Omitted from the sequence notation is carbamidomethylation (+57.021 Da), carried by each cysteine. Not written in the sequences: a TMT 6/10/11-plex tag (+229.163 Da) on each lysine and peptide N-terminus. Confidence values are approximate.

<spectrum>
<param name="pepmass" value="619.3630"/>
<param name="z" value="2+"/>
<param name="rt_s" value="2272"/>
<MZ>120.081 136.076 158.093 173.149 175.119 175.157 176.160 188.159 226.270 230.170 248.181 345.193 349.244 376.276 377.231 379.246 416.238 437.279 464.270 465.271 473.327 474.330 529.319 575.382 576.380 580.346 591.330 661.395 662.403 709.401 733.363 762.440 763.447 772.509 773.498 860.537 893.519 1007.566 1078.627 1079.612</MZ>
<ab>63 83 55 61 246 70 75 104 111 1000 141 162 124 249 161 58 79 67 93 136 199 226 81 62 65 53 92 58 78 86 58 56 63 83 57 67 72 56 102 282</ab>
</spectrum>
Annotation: 376.276 (y1 +K); 709.401 (y4 +Q(+0.98)GF); 893.519 (y6 +AL); 345.193 (b1 +D); 416.238 (b2 +A); 529.319 (b3 +L); 120.081 (immonium F); 230.170 (tag ion)
First choice: DALQ(+0.98)GFK (0.65) / DIAGEFK (0.30)
More than one peptide fits the precursor and some of the fragments.
Observed mass: 1236.711 Da

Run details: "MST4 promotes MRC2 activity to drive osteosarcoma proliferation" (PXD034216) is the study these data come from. This sample is of Homo sapiens origin. Experimental condition: strain: SaOS-2; material: osteosarcoma cells; tmt mix: MST4 overexpression and empty vector control, three replicates each. The sample was digested using trypsin. Spectra were recorded on Orbitrap Fusion using HCD fragmentation.